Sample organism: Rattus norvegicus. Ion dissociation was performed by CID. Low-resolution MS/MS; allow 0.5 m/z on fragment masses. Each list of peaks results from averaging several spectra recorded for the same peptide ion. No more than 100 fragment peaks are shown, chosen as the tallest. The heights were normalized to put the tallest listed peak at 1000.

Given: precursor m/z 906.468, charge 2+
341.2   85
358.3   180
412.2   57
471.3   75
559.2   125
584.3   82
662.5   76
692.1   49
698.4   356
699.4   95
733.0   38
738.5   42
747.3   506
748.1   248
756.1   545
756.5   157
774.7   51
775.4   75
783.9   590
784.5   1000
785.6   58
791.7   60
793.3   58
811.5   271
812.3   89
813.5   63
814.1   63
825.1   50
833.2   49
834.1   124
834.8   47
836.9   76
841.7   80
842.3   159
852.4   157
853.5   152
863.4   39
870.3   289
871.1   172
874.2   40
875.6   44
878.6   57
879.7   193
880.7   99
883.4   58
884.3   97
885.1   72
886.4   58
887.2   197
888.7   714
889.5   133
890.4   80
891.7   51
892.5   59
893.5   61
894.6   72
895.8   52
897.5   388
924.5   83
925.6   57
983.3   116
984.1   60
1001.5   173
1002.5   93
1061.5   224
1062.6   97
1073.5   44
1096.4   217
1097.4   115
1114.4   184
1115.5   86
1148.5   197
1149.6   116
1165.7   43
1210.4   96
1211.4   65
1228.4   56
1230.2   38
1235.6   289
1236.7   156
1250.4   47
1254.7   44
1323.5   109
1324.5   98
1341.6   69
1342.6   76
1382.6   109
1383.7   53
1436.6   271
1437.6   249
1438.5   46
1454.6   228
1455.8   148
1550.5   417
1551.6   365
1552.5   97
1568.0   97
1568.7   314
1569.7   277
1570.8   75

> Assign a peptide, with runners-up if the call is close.
EGDQFSSHLINLLNPK, probability 0.99

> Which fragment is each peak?
756.1,y13 2+
897.5,precursor-H2O 2+
698.4,y6
1568.7,b14
870.3,b8-H2O
1235.6,y11
1569.7,b14 isotope
1436.6,b13-H2O
811.5,y7
1454.6,b13
1061.5,y9
1096.4,b10-H2O
1148.5,y10
1114.4,b10
358.3,y3
1001.5,b9
1236.7,y11 isotope
559.2,b5-H2O
983.3,b9-H2O
1149.6,y10 isotope
1382.6,y12
1323.5,b12-H2O
1062.6,y9 isotope
1210.4,b11-H2O
699.4,y6 isotope
1002.5,b9 isotope
1115.5,b10 isotope
924.5,y8
584.3,y5
471.3,y4
1341.6,b12
925.6,y8 isotope
412.2,b4-H2O
1228.4,b11
1383.7,y12 isotope

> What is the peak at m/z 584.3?
The ion at m/z 584.3 is y5, corresponding to the last 5 residues (LLNPK), charge 1+.